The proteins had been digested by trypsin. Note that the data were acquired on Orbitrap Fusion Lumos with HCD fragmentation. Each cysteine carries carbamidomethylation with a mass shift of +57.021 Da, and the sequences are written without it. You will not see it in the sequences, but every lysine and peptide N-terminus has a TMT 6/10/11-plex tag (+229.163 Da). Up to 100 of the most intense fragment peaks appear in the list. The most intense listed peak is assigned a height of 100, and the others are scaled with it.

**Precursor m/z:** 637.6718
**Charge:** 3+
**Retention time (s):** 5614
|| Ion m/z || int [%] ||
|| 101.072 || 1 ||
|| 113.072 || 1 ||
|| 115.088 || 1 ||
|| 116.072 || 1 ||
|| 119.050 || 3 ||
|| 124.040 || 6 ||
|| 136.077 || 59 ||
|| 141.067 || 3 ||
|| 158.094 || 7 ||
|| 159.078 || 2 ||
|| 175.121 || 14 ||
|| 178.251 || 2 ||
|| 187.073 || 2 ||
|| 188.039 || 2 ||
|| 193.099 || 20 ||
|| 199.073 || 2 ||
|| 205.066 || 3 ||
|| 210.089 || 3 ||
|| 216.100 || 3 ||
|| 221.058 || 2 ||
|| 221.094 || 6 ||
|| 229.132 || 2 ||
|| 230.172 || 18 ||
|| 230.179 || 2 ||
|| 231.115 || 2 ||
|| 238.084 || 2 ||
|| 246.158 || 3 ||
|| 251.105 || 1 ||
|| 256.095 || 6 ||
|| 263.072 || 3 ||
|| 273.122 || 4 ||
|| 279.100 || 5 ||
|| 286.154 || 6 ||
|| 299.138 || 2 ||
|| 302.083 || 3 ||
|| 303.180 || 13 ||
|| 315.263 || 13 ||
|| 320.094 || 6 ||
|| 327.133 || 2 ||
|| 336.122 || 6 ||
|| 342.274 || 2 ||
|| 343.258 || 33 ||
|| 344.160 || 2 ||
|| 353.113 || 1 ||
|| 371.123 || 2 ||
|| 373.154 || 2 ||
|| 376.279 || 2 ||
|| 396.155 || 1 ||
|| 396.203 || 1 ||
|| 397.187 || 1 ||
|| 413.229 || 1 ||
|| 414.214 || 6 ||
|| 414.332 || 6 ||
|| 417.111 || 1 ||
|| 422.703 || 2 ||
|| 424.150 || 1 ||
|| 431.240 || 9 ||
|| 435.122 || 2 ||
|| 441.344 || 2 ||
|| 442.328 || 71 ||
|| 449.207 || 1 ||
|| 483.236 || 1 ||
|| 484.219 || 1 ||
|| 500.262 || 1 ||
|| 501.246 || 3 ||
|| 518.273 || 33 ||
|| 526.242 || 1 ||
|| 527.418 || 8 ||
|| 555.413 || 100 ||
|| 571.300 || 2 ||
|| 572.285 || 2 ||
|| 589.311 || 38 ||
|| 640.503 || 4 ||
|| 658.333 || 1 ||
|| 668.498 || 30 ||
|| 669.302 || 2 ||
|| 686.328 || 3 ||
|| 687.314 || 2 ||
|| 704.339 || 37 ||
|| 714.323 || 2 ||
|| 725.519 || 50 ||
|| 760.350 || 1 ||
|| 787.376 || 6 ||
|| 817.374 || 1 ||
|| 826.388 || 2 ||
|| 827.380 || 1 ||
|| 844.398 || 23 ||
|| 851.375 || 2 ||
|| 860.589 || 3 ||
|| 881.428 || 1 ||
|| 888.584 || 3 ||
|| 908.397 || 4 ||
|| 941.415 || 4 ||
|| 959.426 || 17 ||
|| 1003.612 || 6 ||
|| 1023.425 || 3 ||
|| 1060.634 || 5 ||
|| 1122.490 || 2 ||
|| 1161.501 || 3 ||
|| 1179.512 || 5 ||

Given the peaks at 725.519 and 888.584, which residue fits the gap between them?
Subtraction gives 163.065, which matches the residue mass of tyrosine (Y) (163.063).

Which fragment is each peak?
ion	m/z
y1	175.121
y2	246.158
y3	303.180
y4	431.240
y5	518.273
y6	589.311
y7	704.339
y8	851.375
y9	908.397
y10	1023.425
b1	343.258
b2	442.328
b3	555.413
b4	668.498
b5	725.519
b6	888.584
b7	1003.612
b8	1060.634
y1-NH3	158.094
y2-NH3	229.132
y3-NH3	286.154
y4-H2O	413.229
y4-NH3	414.214
y5-H2O	500.262
y5-NH3	501.246
y6-H2O	571.300
y6-NH3	572.285
y7-H2O	686.328
y7-NH3	687.314
y7-NH3^2	344.160
y8-CH4SO	787.376
y9-CH4SO	844.398
y10-CH4SO	959.426
y11-CH4SO	1122.490
y12-CH4SO	1179.512
a1	315.263
a2	414.332
a3	527.418
a4	640.503
a6	860.589
int AS-H2O	141.067
int AS	159.078
int DA	187.073
int GY-CO	193.099
int GM(+15.99)	205.066
int SQ	216.100
int GY	221.094
int YD-CO	251.105
int M(+15.99)D	263.072
int SQG	273.122
int YD	279.100
int DGM(+15.99)	320.094
int GYD	336.122
int DGM(+15.99)D	435.122
int IGYD	449.207
immonium Q	101.072
immonium Y	136.077
cleaved tag	230.172

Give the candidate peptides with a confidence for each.
IVLIGYDGM(+15.99)DASQGAR
Est. probability: 0.99

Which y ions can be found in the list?
y1, y2, y3, y4, y5, y6, y7, y8, y9 and y10.

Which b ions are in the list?
b1, b2, b3, b4, b5, b6, b7 and b8.

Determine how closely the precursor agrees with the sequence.
The m/z calculates to 637.6663, so the error is +8.6 ppm.